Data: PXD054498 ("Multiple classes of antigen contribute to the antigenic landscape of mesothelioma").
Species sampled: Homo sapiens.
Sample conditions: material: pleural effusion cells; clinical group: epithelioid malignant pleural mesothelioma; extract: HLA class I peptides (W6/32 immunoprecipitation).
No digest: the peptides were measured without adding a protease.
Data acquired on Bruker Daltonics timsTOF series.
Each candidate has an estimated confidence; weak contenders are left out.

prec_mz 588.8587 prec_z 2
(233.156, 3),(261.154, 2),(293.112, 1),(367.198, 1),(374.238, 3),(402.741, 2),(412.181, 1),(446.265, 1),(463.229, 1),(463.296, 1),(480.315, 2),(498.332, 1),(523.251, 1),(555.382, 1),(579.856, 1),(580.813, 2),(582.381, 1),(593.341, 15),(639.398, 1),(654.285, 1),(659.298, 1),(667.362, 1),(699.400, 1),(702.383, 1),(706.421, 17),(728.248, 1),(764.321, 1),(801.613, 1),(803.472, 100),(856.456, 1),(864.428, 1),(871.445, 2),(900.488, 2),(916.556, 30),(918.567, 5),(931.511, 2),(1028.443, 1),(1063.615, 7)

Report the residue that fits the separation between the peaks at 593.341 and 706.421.
Peak-to-peak difference 113.080; matches leucine or isoleucine (L/I), residue mass 113.084.

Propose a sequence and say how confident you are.
IFLPILRTGF (confidence 99%)

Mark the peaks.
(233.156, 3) [a_2],(261.154, 2) [b_2],(293.112, 1) [none],(367.198, 1) [none],(374.238, 3) [b_3],(402.741, 2) [none],(412.181, 1) [none],(446.265, 1) [none],(463.229, 1) [y_4-NH3],(463.296, 1) [none],(480.315, 2) [none],(498.332, 1) [none],(523.251, 1) [none],(555.382, 1) [none],(579.856, 1) [precursor-H2O++],(580.813, 2) [none],(582.381, 1) [none],(593.341, 15) [y_5],(639.398, 1) [none],(654.285, 1) [none],(659.298, 1) [none],(667.362, 1) [none],(699.400, 1) [none],(702.383, 1) [none],(706.421, 17) [y_6],(728.248, 1) [none],(764.321, 1) [none],(801.613, 1) [none],(803.472, 100) [y_7],(856.456, 1) [none],(864.428, 1) [none],(871.445, 2) [none],(900.488, 2) [none],(916.556, 30) [y_8],(918.567, 5) [none],(931.511, 2) [none],(1028.443, 1) [none],(1063.615, 7) [y_9]

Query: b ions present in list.
b2 and b3.

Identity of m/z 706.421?
m/z 706.421 represents y_6, namely the last 6 residues (ILRTGF), charge 1+.

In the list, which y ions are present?
y5, y6, y7, y8 and y9.